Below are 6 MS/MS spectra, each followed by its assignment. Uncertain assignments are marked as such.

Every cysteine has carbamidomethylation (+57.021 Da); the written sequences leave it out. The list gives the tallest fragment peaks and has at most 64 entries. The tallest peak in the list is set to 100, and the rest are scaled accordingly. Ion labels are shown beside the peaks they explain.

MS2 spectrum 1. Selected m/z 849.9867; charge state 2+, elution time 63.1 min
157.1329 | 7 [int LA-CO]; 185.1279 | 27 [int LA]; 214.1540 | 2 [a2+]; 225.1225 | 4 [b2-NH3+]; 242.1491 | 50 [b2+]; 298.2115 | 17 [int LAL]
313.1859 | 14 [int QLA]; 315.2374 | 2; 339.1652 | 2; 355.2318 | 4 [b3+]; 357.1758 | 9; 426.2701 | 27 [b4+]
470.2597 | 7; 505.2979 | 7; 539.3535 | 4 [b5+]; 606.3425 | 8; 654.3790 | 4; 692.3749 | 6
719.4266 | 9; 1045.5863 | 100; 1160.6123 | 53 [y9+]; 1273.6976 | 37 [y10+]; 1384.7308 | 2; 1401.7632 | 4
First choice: IQLALQ(+0.98)HVLQKNHR (30%) / IQLALQHVLQ(+0.98)KNHR (20%) / IQLALQHVLQKN(+0.98)HR (10%) / IQDLAIRCVQKNIK (5%) / another sequence or form (35%)

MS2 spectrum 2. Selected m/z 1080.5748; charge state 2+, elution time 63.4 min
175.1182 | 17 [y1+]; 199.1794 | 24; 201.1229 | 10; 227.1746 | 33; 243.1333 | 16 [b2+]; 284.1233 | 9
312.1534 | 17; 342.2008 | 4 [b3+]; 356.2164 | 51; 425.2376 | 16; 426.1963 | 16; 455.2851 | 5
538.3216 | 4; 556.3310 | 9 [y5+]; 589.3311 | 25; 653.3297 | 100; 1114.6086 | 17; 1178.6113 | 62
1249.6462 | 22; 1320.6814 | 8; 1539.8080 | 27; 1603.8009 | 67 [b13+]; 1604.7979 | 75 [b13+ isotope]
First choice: LEVQIKQWYETNAPRAGR selected as M+1 (60%) / another sequence or form (40%)

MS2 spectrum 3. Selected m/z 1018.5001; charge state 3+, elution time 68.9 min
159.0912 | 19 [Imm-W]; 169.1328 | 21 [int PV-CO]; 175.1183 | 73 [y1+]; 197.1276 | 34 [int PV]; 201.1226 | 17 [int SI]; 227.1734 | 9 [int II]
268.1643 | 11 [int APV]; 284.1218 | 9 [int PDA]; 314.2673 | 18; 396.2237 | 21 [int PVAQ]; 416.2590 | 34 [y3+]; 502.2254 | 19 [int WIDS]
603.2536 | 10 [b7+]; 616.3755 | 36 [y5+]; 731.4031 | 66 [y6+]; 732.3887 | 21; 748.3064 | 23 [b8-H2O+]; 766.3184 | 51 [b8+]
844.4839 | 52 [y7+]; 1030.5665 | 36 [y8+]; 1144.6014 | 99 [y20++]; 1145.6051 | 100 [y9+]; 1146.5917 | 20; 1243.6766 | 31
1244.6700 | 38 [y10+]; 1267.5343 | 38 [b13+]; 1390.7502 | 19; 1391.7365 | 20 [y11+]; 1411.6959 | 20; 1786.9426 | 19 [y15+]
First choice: GGCASGLYPDAFAPVAQFVN(+0.98)WIDSIIQR (70%) / GGCASGLYPDAFAPVAQ(+0.98)FVNWIDSIIQR (15%) / another sequence or form (15%)
Protein match: Neutrophil elastase (ELANE, P08246)
Protein positions: 221-248

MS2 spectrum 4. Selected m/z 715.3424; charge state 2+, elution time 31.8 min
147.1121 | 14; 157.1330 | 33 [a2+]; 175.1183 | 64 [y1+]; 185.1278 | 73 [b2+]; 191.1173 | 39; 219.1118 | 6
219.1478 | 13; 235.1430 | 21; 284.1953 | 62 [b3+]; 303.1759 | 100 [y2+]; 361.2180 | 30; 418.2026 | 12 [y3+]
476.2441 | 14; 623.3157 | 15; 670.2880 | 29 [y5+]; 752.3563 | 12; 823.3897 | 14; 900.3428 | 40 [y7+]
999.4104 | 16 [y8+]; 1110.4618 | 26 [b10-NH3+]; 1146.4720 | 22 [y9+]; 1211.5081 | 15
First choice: ALVFVDN(+0.98)HDN(+0.98)QR (95%)
Chemical formula: C61H92N18O22
Share of listed intensity explained: 71%

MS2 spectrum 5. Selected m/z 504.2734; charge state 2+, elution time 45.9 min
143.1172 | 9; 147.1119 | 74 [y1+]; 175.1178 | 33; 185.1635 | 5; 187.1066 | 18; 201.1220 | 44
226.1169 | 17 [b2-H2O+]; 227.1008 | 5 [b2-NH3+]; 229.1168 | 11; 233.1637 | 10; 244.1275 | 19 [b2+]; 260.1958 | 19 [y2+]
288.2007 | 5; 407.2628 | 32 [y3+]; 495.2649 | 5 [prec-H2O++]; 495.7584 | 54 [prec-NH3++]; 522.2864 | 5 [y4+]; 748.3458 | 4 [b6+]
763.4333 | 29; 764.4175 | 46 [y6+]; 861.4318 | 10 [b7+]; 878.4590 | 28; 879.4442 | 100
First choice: DKIQ(+0.98)DFLK (95%)
Chemical formula: C46H74N10O15
Share of listed intensity explained: 50%
Protein match: DNA primase large subunit (PRIM2, P49643)
Protein positions: 138-145

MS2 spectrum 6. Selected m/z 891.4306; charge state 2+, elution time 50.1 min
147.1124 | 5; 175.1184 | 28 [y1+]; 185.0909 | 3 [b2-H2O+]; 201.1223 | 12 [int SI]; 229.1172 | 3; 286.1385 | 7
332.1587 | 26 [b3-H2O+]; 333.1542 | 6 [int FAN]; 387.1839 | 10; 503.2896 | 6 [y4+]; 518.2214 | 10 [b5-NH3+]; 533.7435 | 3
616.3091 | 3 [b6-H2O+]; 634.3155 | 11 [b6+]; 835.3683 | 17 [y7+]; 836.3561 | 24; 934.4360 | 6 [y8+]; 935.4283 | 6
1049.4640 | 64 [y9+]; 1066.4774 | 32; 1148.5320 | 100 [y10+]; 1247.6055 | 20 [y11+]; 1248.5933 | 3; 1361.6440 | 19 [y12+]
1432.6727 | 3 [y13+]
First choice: TTFANVVN(+0.98)VCGN(+0.98)QSIR (95%)
Chemical formula: C74H120N22O27S
Share of listed intensity explained: 78%
Protein match: Eosinophil cationic protein (RNASE3, P12724)
Protein positions: 73-88

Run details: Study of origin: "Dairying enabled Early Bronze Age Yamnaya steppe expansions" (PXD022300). Sample from Homo sapiens. Calculus decalcified in EDTA; proteins digested with trypsin by filter-aided sample preparation or SP3; C18 StageTip cleanup; nanoLC-MS/MS on a C18 HSS T3 column, data-dependent HCD on a Q Exactive HF or a Q Exactive. The protein sample was treated with trypsin for digestion. Data acquired on Q Exactive HF.